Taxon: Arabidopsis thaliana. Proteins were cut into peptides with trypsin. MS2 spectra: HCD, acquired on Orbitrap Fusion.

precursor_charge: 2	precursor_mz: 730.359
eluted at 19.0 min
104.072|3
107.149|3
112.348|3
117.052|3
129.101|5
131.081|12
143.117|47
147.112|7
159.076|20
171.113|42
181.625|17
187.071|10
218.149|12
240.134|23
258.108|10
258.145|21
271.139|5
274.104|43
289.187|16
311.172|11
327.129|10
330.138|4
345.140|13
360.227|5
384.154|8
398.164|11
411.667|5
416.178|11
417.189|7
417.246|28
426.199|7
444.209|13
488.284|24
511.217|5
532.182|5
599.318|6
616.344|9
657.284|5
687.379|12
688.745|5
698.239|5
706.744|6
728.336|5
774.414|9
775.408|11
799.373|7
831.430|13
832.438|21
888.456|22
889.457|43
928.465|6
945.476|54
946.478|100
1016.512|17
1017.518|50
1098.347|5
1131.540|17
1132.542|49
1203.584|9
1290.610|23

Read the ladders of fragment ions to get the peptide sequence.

Precursor m/z = 730.359, charge = 2+, neutral mass = 1458.703 Da.

The y ions, taken from the C-terminus, build up from water plus a proton (19.018):
y1 147.112: +128.094 = K
y2 218.149: +71.037 = A
y3 289.187: +71.038 = A
y4 360.227: +71.040 = A
y5 417.246: +57.019 = G
y6 488.284: +71.038 = A
y7 616.344: +128.060 = Q
y8 687.379: +71.035 = A
y9 774.414: +87.035 = S
y10 831.430: +57.016 = G
y11 888.456: +57.026 = G
y12 945.476: +57.020 = G
y13 1016.512: +71.036 = A
y14 1131.540: +115.028 = D
Gap between the last y ion and the whole peptide (MH+): 328.17 = a gap (residues unknown)

b series from the N-terminal end, starting value H+ (1.007):
b2 171.113: +170.106 = a gap consistent with A + V, or G + L/I
b3 258.145: +87.032 = S
b? 444.209: +186.064 = a gap consistent with W, or A + D, or E + G

Across the two ladders, b 258.145 to the complement of y 1131.540: 71.03 = A

Sequence with mass gaps: [gap 170.106]SADAGGGSAQAGAAAK.

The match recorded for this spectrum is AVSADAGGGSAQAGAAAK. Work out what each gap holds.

170.106 = AV (calculated 170.106)
Peptide mass: 1458.706 Da (calculated).

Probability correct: 0.99
Identified fragments:
- 129.101: y1-H2O
- 131.081: int SA-CO
- 143.117: a2
- 147.112: y1
- 159.076: int SA
- 171.113: b2
- 187.071: int AD
- 218.149: y2
- 240.134: b3-H2O
- 258.108: int ADA
- 258.145: b3
- 271.139: int AQA
- 274.104: int SAD
- 289.187: y3
- 311.172: b4-H2O
- 345.140: int SADA
- 360.227: y4
- 417.246: y5
- 426.199: b5-H2O
- 444.209: b5
- 488.284: y6
- 599.318: y7-NH3
- 616.344: y7
- 687.379: y8
- 774.414: y9
- 831.430: y10
- 888.456: y11
- 945.476: y12
- 1016.512: y13
- 1131.540: y14